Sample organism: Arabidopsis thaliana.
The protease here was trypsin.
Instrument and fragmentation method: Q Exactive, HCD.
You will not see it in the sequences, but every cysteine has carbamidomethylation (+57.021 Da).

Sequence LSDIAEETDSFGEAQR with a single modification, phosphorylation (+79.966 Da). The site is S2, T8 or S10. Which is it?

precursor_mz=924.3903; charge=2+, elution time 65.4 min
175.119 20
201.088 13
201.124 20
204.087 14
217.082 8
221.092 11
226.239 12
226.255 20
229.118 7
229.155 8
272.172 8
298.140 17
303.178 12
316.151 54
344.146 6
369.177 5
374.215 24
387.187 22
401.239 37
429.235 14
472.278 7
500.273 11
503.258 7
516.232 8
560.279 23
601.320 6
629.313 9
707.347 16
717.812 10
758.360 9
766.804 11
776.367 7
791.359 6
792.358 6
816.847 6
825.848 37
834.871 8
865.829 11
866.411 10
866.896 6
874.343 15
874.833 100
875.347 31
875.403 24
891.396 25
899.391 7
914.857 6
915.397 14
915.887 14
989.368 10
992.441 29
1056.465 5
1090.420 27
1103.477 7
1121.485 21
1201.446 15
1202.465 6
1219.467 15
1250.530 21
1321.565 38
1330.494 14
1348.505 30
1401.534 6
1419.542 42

S10 is the site: LSDIAEETDS(+79.97)FGEAQR. For y7 at 874.343 and y8 at 989.368, S10 gives a match and placement on T8 gives none. The observation of b3 at 316.151, y11 at 1348.505 and y12 at 1419.542 is consistent with S10 and inconsistent with S2.

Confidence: 99%
Peak assignments: 175.119 -> y1, 303.178 -> y2, 374.215 -> y3, 503.258 -> y4, 560.279 -> y5, 707.347 -> y6, 874.343 -> y7, 989.368 -> y8, 1090.420 -> y9, 1219.467 -> y10, 1348.505 -> y11, 1419.542 -> y12, 201.124 -> b2, 316.151 -> b3, 429.235 -> b4, 500.273 -> b5, 629.313 -> b6, 758.360 -> b7, 776.367 -> y7-H3PO4, 891.396 -> y8-H3PO4, 992.441 -> y9-H3PO4, 1121.485 -> y10-H3PO4, 1201.446 -> y10-H2O, 1250.530 -> y11-H3PO4, 1330.494 -> y11-H2O, 1321.565 -> y12-H3PO4, 1401.534 -> y12-H2O, 298.140 -> b3-H2O, 401.239 -> a4, 472.278 -> a5, 601.320 -> a6, 875.403 -> parent-H3PO4^2+, 201.088 -> internal AE, 217.082 -> internal TD, 229.118 -> internal DI, 387.187 -> internal SDIA